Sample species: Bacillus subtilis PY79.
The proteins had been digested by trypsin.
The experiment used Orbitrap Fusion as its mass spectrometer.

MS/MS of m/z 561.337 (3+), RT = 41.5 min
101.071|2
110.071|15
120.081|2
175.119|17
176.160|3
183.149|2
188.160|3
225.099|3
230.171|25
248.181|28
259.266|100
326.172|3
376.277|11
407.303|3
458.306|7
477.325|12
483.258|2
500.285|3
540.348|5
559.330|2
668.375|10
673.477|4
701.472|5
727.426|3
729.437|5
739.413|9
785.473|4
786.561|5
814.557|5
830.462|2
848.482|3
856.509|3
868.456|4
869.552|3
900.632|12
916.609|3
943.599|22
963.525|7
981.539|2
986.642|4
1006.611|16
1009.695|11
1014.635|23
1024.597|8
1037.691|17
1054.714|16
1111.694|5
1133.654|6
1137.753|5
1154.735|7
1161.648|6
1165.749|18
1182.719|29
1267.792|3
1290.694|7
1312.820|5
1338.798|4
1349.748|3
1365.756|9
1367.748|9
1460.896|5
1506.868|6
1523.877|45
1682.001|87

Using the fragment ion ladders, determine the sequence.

The precursor's neutral mass is 1680.989 Da, given m/z 561.337 and charge 3+.

y ions in order from the C-terminus, measured from water plus a proton (19.018):
y1 175.119: +156.101 = R
y(n) 500.285: +325.166 = a gap of unknown composition
y(n) 668.375: +168.090 = a gap that fits A + P (order open)
y(n) 739.413: +71.038 = A
y(n) 868.456: +129.043 = E
y(n) 981.539: +113.083 = L/I
y(n) 1338.798: +357.259 = K(+229.16)
Gap from the last y ion to MH+: 343.20 = N with the terminal +229.16

Starting from a proton (1.007), the b series reads from the N-terminus:
b2 701.472: +700.465 = a gap that fits K(+229.16) + N, after taking off the terminal +229.16 (order open)
b3 814.557: +113.085 = L/I
b4 943.599: +129.042 = E
b5 1014.635: +71.036 = A
b6 1111.694: +97.059 = P
b7 1182.719: +71.025 = A

That gives [TMT6plex]-NK[TMT6plex]LEAPA[325.166 Da]R; these steps do not settle the rest. Read L as L or I.

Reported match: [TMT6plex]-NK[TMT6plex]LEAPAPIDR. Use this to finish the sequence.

325.166 Da is PID, whose residues add up to 325.164.
Total: 1680.993 Da calculated, 1680.989 Da from the precursor.

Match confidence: 0.99
Marked peaks: 175.119 y1, 230.171 whole tag, 326.172 int PID, 483.258 y4-NH3, 500.285 y4, 668.375 y6, 673.477 a2, 701.472 b2, 739.413 y7, 786.561 a3, 814.557 b3, 868.456 y8, 943.599 b4, 963.525 y9-H2O, 981.539 y9, 986.642 a5, 1014.635 b5, 1111.694 b6, 1154.735 a7, 1182.719 b7, 1338.798 y10, 1682.001 parent
Likely co-fragmented peptide: [TMT6plex]-K[TMT6plex]ILSHQFVESHTK[TMT6plex] (4+), giving 376.277 y1, 477.325 y2, 830.462 y5, 900.632 b4, 1037.691 b5, 1165.749 b6, 1312.820 b7